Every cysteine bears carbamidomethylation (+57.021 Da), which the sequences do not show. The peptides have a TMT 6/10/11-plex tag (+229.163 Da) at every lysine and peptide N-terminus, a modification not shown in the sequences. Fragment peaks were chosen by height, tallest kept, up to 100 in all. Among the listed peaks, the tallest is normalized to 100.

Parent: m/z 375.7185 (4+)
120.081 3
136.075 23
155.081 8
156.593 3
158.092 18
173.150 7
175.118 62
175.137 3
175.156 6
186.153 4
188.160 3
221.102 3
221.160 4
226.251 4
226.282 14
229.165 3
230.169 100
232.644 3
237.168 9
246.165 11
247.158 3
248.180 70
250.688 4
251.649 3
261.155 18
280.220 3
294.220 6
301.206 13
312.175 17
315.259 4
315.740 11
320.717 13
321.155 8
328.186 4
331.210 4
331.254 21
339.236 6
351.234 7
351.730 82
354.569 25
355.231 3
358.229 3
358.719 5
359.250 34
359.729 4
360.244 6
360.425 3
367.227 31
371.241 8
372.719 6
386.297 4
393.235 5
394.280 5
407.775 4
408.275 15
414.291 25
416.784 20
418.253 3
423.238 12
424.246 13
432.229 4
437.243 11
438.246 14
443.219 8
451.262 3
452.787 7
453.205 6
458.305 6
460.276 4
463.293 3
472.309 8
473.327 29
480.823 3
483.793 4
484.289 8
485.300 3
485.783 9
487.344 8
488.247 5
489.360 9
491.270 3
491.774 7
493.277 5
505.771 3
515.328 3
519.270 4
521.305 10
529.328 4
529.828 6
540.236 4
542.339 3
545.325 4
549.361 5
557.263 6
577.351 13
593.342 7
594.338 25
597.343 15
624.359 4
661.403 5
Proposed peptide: KDIQNMHR [99%]
Formula: C58[13C]8H112N18[15N]2O17S
Theoretical neutral mass: 1498.8444 Da
Matched intensity: 30%
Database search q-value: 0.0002
Source protein: Abnormal spindle-like microcephaly-associated protein (ASPM, Q8IZT6)
Location: 2683-2690
Taxon: Homo sapiens
Measured neutral mass: 1498.845 Da
Peak labels: y2^2 = 156.593 | y1-NH3 = 158.092 | y1 = 175.118 | whole tag = 230.169 | b1^2 = 294.220 | y2 = 312.175 | b2^2 = 351.730 | b3^2 = 408.275 | y3 = 443.219 | b4-H2O^2 = 463.293 | b4^2 = 472.309 | b5^2 = 529.328 | y4-NH3 = 540.236 | y4 = 557.263

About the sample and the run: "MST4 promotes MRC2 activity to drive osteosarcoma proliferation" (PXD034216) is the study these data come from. The biological material was derived from Homo sapiens. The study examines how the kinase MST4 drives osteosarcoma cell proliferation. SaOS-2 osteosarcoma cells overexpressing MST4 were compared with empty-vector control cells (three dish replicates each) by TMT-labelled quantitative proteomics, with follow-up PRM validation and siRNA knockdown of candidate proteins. Conditions of this sample: strain: SaOS-2; material: osteosarcoma cells; tmt mix: MST4 overexpression and empty vector control, three replicates each. The digestion used trypsin. Recorded with HCD fragmentation (instrument: Orbitrap Fusion).